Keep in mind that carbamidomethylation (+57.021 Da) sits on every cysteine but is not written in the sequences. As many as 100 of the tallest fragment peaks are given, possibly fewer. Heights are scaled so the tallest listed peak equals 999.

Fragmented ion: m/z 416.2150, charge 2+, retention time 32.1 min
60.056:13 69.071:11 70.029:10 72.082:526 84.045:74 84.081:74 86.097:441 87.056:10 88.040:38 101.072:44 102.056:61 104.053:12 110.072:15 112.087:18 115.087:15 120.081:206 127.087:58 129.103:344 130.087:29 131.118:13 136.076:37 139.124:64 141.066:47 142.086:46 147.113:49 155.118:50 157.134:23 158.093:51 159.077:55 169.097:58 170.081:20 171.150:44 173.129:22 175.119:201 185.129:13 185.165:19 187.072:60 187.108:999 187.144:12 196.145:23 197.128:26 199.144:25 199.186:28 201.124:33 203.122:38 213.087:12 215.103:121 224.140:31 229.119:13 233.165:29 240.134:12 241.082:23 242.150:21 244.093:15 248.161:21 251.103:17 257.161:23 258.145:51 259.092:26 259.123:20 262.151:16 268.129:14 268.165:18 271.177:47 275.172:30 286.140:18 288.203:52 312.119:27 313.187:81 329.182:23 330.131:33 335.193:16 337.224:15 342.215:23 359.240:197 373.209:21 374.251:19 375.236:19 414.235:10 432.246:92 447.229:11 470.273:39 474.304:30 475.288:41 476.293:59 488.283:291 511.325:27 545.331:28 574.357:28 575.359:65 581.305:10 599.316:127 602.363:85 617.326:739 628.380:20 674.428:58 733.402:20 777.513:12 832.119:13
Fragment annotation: [(187.108, "a2"), (617.326, "y5"), (72.082, "immonium V"), (86.097, "immonium L/I"), (488.283, "y4"), (175.119, "y1"), (359.240, "y3"), (599.316, "y5-H2O"), (215.103, "b2"), (84.045, "immonium E-H2O"), (102.056, "immonium E"), (288.203, "y2"), (158.093, "y1-NH3"), (271.177, "y2-NH3"), (470.273, "y4-H2O"), (88.040, "a1"), (201.124, "int VE-CO"), (330.131, "int EEA"), (312.119, "int EEA-H2O"), (259.092, "int EE"), (342.215, "y3-NH3"), (241.082, "int EE-H2O"), (157.134, "int AL-CO"), (112.087, "immonium R-NH3"), (185.129, "int AL"), (229.119, "int VE")]
Sequence: DVEEALR
ID confidence: secure
Modified residues: none
Chemical formula: C34H58N10O14
Error: +2.5 ppm
Cleavages seen: 5 of 6
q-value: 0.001
Protein match: Aminopeptidase P family protein (FUT82_13130, A0A0B7GR24)
Likely also present: VMQVLSR, 2+, precursor 416.74. Ions: y2 262.151, y3 375.236, y4 474.304, y5 602.363, y6 733.402

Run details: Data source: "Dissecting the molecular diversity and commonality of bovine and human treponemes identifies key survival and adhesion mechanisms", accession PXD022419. Proteins were subjected to digestion with trypsin. The data come from Q Exactive.